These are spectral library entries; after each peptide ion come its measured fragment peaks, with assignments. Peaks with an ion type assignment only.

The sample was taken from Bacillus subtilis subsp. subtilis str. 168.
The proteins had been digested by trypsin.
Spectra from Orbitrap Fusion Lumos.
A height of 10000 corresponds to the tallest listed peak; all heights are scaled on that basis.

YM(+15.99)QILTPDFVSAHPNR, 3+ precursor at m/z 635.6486
[247.107:1872] b2-CH4SO
[311.106:6483] b2
[386.215:4107] y3
[439.164:4215] b3
[464.242:1503] y8++
[524.254:1822] a4
[552.248:3651] b4
[570.283:6836] y10++
[581.295:2027] y15+++
[581.629:3159] y15+++ 13C
[620.806:7409] y11++
[677.349:9852] y12++
[681.342:5393] y6
[733.891:2146] y13++
[788.914:4221] y14-H2O++
[789.409:6201] y14-NH3++
[797.920:9181] y14++
[798.421:10000] y14++ 13C
[1139.556:4601] y10
Assignment confidence: firm, 99%